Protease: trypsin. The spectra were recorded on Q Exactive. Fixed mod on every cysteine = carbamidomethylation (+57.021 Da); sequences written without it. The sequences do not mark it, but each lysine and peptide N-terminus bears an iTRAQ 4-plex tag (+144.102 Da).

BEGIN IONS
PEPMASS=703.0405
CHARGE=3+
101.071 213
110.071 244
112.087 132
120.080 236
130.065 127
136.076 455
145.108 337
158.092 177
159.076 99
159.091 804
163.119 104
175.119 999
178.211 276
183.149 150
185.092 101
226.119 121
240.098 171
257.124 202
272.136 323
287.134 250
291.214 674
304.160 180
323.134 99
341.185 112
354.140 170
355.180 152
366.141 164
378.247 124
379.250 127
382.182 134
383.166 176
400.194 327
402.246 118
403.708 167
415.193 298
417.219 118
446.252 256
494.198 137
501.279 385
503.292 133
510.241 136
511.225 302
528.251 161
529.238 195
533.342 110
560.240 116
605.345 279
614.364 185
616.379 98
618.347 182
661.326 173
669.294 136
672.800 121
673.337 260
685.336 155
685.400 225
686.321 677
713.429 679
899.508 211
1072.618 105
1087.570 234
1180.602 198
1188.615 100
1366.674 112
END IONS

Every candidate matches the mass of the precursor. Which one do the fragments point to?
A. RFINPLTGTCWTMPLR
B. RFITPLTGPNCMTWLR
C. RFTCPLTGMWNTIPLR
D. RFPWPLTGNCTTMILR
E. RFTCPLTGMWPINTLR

RFTCPLTGMWPINTLR, listed as E.

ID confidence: 0.99
Annotation: 112.09: imm(R-NH3), 120.08: imm(F), 145.11: cleaved tag, 158.09: y1-NH3, 159.09: imm(W), 175.12: y1, 355.18: b4²⁺, 403.71: b5²⁺, 503.29: y4, 616.38: y5, 713.43: y6, 899.51: y7, 1087.57: y9, 1188.62: y10